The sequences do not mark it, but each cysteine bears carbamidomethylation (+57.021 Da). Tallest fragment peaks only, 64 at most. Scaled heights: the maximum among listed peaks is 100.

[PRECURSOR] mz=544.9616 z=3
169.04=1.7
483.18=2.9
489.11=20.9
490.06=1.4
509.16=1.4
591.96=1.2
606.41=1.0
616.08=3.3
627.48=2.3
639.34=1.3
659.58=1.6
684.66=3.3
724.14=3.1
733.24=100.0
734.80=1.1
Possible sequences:
#1 [Delta:H(2)C(2)]-AAPNLLVLTRHGESE: long shot
Observed mass: 1631.863 Da
What each peak is: 627.48 y11^2, 684.66 y12^2, 733.24 y13^2, 489.11 y13^3, 606.41 b6, 724.14 y13-18^2

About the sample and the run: Source species: Schizosaccharomyces pombe OY26. The study compares proteases alternative to trypsin (elastase, AspN, GluC, chymotrypsin, proteinase K), alone or in sequential digestion with trypsin, for protein identification and sequence coverage in fission yeast whole cell lysates. The runs deposited here are replicate digests of one lysate with AspN or GluC. Sample details: strain: oy26; material: whole cell lysate; extract: in-gel digest with GluC. Digestion protease: Glu-C. Run on LTQ Orbitrap Elite, fragmented with CID. Low-resolution MS/MS; allow 0.5 m/z on fragment masses.